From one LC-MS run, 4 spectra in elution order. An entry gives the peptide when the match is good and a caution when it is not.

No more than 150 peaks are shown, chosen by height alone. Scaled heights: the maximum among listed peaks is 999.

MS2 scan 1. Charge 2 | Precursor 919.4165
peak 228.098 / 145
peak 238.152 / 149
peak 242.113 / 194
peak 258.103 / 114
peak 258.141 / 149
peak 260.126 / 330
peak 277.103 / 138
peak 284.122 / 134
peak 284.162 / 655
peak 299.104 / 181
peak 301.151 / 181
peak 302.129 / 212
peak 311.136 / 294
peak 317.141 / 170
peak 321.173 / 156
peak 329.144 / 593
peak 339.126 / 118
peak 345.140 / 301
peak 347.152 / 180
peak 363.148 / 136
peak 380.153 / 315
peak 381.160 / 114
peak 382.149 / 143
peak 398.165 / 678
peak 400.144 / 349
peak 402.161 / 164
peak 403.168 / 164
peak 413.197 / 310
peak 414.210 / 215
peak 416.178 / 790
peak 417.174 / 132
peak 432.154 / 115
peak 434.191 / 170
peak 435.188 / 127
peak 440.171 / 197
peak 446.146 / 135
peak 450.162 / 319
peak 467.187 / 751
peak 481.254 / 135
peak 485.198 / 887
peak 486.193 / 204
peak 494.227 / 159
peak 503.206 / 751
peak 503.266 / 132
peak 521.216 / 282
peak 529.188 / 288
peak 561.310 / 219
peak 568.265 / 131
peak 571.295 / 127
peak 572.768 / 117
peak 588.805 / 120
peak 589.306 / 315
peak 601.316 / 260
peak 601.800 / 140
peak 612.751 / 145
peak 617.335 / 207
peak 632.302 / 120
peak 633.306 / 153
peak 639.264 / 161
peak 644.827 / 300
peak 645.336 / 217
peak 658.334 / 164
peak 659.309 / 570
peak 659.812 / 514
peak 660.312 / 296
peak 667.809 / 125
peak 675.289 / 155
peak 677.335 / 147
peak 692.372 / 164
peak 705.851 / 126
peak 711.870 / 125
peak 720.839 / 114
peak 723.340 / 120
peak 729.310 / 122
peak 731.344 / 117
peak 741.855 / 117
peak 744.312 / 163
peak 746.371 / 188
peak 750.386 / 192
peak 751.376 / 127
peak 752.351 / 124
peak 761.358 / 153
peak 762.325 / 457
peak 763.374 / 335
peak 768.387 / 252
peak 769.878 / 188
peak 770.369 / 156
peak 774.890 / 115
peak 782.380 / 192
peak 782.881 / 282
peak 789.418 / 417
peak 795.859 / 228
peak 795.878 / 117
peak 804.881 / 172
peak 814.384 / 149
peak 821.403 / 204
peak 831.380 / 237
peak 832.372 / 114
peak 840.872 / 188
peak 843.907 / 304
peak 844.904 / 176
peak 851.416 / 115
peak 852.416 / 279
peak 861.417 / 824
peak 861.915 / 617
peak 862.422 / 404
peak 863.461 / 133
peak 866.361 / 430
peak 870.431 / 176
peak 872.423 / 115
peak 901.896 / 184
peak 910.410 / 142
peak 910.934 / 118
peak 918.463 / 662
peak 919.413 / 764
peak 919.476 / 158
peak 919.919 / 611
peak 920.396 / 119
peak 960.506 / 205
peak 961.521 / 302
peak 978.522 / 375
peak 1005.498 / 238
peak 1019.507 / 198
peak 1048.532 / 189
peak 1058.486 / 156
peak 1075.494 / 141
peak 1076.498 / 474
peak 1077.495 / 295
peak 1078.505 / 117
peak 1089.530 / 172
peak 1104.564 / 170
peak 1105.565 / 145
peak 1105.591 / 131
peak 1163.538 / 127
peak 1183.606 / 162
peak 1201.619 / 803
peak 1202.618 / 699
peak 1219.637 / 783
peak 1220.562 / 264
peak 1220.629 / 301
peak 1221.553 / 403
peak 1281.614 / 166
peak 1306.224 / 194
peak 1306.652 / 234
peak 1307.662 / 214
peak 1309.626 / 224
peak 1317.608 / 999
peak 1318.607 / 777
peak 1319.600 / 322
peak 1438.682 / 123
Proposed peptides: {"SATSSSPGSPLHSLET[Phospho]SL": 0.55, "SATSSSPGSPLHSLETS[Phospho]L": 0.40}
The fragments leave the site open.
Fragment annotation, taking the likeliest candidate: 242.11 is b3-H2O, 260.13 is b3, 329.14 is b4-H2O, 347.15 is b4, 363.15 is internal-TSSS, 400.14 is y3, 416.18 is b5-H2O, 434.19 is b5, 503.21 is b6-H2O, 521.22 is b6, 529.19 is y4, 589.31 is internal-PGSPLH, 659.31 is y12 2+, 659.81 is y12 2+ isotope, 660.31 is y12 2+ 2nd isotope, 675.29 is b8, 729.31 is y6, 744.31 is b9-H2O, 761.36 is b16-H3PO4 2+, 762.33 is b9, 768.39 is y7-H3PO4, 804.88 is b17-H3PO4 2+, 831.38 is y16-H2O 2+, 866.36 is y7, 870.43 is parent-H3PO4 2+, 910.41 is parent-H2O 2+, 919.41 is parent 2+, 919.92 is parent 2+ isotope, 978.52 is y9-H3PO4, 1058.49 is y9-H2O, 1076.50 is y9, 1077.50 is y9 isotope, 1078.51 is y9 2nd isotope, 1163.54 is y10, 1219.64 is y12-H3PO4, 1220.56 is y11, 1220.63 is y12-H3PO4 isotope, 1306.65 is y13-H3PO4, 1307.66 is y13-H3PO4 isotope, 1309.63 is b14, 1317.61 is y12, 1318.61 is y12 isotope, 1319.60 is y12 2nd isotope, 1438.68 is b15

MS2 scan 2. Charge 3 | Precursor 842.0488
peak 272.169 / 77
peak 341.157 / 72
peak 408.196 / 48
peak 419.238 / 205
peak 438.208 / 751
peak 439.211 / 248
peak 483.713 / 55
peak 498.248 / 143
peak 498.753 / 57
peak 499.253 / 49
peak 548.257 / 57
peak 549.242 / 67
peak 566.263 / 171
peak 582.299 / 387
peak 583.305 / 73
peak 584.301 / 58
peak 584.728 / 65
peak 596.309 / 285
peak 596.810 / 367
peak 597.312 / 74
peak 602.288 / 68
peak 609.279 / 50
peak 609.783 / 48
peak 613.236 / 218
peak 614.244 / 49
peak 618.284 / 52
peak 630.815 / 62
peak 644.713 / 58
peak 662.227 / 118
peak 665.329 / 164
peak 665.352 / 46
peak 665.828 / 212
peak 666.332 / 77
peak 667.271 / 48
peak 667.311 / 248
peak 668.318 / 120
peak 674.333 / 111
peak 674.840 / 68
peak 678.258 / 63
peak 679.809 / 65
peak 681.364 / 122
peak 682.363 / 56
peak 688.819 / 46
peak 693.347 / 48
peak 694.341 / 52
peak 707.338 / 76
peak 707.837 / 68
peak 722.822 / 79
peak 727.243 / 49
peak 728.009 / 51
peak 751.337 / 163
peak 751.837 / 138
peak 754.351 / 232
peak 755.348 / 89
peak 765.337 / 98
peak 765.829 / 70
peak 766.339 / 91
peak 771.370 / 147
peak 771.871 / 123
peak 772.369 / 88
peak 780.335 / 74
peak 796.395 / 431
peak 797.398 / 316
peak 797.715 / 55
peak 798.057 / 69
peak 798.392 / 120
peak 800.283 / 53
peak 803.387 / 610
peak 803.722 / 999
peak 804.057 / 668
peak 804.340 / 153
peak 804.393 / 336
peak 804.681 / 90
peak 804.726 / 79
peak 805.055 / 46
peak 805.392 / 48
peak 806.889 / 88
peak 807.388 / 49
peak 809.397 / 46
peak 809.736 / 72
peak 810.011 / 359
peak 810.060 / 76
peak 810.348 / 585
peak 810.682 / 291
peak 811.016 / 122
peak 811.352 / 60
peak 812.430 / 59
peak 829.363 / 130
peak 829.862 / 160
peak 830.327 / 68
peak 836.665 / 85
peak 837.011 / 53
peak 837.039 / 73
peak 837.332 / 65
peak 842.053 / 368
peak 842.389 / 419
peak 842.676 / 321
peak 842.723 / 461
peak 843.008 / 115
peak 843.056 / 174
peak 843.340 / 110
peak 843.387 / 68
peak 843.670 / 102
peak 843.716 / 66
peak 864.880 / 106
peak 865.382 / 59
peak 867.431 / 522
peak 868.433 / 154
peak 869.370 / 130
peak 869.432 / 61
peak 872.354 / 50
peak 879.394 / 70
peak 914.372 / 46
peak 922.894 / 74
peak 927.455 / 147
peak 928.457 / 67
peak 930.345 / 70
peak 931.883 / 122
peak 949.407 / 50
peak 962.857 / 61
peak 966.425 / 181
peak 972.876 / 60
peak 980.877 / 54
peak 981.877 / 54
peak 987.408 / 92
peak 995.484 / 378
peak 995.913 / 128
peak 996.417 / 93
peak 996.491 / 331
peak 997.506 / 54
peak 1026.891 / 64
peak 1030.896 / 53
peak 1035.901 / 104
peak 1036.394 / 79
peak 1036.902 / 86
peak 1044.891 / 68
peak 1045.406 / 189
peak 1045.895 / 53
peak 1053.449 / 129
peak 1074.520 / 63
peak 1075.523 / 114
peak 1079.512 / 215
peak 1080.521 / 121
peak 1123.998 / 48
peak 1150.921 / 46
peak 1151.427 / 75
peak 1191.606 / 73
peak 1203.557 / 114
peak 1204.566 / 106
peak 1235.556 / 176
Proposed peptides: {"LDDGHLNNSLSS[Phospho]PVQADVYFPR": 0.90, "LDDGHLNNSLS[Phospho]SPVQADVYFPR": 0.05}
The fragments leave the site open.
Matched intensity: 37%; Protein match: Galectin-related protein (LGALSL, Q3ZCW2); Stretches of unproven order: L1-N7, P13-V14, P21-R22
Fragment annotation, taking the likeliest candidate: 272.17 is y2, 419.24 is y3, 483.71 is b9 2+, 498.25 is y8 2+, 498.75 is y8 2+ isotope, 499.25 is y8 2+ 2nd isotope, 582.30 is y4, 583.31 is y4 isotope, 596.31 is y10 2+, 596.81 is y10 2+ isotope, 597.31 is y10 2+ 2nd isotope, 618.28 is b12-H3PO4 2+, 630.82 is y11-H3PO4 2+, 667.27 is b12 2+, 674.33 is y12-H3PO4 2+, 674.84 is y12-H3PO4 2+ isotope, 679.81 is y11 2+, 681.36 is y5, 682.36 is y5 isotope, 765.34 is b7, 766.34 is b7 isotope, 796.40 is y6, 797.40 is y6 isotope, 809.40 is parent-H3PO4 3+, 809.74 is parent-H3PO4 3+ isotope, 829.36 is b15 2+, 829.86 is b15 2+ isotope, 842.05 is parent 3+, 842.39 is parent 3+ isotope, 842.72 is parent 3+ 2nd isotope, 843.06 is parent 3+ 3rd isotope, 864.88 is b16 2+, 865.38 is b16 2+ isotope, 867.43 is y7, 868.43 is y7 isotope, 869.43 is y7 2nd isotope, 879.39 is b8, 949.41 is b9-NH3, 966.43 is b9, 995.48 is y8, 996.49 is y8 isotope, 1053.45 is b19 2+, 1079.51 is b10, 1080.52 is b10 isotope, 1191.61 is y10, 1235.56 is b12-H3PO4

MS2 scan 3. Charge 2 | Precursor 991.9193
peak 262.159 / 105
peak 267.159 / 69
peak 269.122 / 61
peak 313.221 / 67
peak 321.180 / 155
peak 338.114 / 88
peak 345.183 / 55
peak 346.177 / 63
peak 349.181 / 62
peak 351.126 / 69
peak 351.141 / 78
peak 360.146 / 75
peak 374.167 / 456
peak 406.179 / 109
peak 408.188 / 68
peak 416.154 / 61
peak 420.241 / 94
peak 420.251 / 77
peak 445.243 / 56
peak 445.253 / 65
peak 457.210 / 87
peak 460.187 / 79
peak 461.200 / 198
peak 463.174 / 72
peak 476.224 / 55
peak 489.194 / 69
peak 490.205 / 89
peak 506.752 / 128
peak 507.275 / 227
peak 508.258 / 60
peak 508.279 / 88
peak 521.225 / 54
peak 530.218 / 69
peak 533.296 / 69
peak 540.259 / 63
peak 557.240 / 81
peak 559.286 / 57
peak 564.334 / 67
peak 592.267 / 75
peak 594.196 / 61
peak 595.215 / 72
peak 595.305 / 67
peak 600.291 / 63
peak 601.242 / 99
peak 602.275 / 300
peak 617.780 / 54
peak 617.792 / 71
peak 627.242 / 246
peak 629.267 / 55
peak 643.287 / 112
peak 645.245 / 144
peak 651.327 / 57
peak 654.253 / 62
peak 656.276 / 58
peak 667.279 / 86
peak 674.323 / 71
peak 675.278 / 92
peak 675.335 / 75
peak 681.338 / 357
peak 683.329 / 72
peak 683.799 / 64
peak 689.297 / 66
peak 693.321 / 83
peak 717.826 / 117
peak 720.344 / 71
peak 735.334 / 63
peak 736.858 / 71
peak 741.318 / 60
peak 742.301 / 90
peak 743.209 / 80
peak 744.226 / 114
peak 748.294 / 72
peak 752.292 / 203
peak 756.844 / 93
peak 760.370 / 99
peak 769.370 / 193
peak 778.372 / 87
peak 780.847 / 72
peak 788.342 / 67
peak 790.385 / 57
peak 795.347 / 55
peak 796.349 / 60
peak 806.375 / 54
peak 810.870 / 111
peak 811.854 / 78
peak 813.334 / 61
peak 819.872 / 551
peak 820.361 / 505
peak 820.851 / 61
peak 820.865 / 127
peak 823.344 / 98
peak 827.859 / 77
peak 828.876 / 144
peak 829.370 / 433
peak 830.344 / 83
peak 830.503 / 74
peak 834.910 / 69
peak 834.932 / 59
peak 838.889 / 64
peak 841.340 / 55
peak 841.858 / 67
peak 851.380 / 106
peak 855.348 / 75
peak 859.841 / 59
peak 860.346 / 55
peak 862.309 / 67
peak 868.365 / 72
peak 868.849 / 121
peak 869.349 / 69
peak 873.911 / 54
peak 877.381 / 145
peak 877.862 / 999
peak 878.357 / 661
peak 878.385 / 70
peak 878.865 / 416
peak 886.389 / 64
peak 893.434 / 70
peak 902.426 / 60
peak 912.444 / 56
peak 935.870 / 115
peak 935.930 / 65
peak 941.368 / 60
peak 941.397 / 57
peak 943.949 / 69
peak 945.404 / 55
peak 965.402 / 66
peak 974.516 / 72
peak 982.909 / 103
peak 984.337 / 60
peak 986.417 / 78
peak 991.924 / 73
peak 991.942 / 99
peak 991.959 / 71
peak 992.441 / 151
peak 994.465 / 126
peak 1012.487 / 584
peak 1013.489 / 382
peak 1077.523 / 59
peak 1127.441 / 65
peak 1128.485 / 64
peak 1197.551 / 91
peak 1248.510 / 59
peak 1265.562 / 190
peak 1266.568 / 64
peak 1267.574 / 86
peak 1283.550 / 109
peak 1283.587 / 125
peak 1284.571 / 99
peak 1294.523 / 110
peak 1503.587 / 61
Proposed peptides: {"LDPFESS[Phospho]DPFSSSSVSSK": 0.75, "LDPFES[Phospho]SDPFSSSSVSSK": 0.25}
The fragments leave the site open.
Protein match: Epidermal growth factor receptor substrate 15-like 1 (EPS15L1, Q9UBC2)
Fragment annotation, taking the likeliest candidate: 321.18 is y3, 374.17 is internal-PFE, 420.24 is y4, 461.20 is internal-PFES, 489.19 is internal-DPFE, 506.75 is y10 2+, 507.28 is y5, 508.28 is y5 isotope, 602.28 is b5, 681.34 is y7, 828.88 is y16-H3PO4 2+, 868.85 is y16-H2O 2+, 869.35 is y16-H2O 2+ isotope, 877.86 is y16 2+, 878.36 is y16 2+ isotope, 878.87 is y16 2+ 2nd isotope, 886.39 is y17-H3PO4 2+, 982.91 is parent-H2O 2+, 994.47 is y10-H2O, 1012.49 is y10, 1013.49 is y10 isotope, 1283.59 is y13-H3PO4, 1294.52 is y12

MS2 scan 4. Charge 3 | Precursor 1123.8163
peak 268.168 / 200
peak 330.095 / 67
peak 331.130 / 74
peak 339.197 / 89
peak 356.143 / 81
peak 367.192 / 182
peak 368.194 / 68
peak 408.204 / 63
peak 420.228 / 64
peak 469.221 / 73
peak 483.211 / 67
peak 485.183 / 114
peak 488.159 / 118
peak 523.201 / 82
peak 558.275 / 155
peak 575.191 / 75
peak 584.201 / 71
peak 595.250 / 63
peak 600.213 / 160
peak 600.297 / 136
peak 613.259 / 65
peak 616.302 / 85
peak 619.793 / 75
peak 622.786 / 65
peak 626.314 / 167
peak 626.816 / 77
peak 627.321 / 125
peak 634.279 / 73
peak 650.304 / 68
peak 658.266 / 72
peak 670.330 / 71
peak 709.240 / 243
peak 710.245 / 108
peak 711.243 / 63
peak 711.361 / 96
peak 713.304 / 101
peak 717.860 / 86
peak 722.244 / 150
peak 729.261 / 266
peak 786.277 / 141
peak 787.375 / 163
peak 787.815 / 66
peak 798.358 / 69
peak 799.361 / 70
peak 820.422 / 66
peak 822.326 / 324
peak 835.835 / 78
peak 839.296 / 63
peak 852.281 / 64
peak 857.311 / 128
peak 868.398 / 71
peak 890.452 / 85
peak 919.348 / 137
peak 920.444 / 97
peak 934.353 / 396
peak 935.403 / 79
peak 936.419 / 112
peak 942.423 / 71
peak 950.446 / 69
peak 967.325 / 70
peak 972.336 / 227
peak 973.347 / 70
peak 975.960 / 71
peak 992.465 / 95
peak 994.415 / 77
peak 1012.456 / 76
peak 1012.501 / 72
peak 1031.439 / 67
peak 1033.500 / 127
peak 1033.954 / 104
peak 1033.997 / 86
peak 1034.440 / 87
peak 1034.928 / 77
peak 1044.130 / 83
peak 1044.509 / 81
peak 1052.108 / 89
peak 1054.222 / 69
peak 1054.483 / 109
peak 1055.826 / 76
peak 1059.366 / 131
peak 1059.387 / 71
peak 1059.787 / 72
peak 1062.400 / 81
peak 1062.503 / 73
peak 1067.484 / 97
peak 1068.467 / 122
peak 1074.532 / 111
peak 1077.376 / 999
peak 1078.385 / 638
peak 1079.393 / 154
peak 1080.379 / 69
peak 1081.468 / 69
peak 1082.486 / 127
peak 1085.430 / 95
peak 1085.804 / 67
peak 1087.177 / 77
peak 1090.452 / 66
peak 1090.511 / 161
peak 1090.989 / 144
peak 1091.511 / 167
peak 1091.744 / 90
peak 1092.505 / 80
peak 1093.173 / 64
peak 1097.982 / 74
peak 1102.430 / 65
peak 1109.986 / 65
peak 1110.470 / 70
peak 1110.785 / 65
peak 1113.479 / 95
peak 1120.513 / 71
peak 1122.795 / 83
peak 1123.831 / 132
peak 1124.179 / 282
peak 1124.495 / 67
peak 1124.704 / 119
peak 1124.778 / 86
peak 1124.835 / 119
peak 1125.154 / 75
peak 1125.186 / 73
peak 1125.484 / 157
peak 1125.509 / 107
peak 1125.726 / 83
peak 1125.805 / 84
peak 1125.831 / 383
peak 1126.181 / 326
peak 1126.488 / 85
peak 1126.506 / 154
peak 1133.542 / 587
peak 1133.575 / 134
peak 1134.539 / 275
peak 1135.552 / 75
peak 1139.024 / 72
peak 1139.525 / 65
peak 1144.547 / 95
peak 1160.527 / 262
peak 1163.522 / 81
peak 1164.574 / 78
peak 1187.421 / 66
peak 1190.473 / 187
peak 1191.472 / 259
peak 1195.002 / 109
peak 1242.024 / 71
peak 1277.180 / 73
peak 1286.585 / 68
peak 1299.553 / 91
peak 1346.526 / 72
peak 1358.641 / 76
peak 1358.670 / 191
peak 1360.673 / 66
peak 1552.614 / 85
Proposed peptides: {"APPTPPPSTDTAPQPDSS[Phospho]LEILPEEEDEGADS": 0.35, "APPTPPPSTDTAPQPDS[Phospho]SLEILPEEEDEGADS": 0.25}
The fragments leave the site open.
Fragment annotation, taking the likeliest candidate: 331.13 is y4-H2O, 356.14 is internal-PEE, 367.19 is b4, 368.19 is b4 isotope, 485.18 is internal-PEEE, 575.19 is y6-H2O, 600.21 is internal-PEEED, 709.24 is internal-PDSS[Phospho]LE, 710.25 is internal-PDSS[Phospho]LE isotope, 711.24 is internal-PDSS[Phospho]LE 2nd isotope, 722.24 is y7, 1044.51 is b11-H2O, 1059.37 is y10-H2O, 1062.50 is b11, 1077.38 is y10, 1078.39 is y10 isotope, 1079.39 is y10 2nd isotope, 1133.54 is b12, 1134.54 is b12 isotope, 1190.47 is y11, 1191.47 is y11 isotope, 1358.67 is b14

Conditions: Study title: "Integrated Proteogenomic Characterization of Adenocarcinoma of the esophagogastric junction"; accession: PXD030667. Sample from Homo sapiens. Cleaved with trypsin. Measured on autoflex.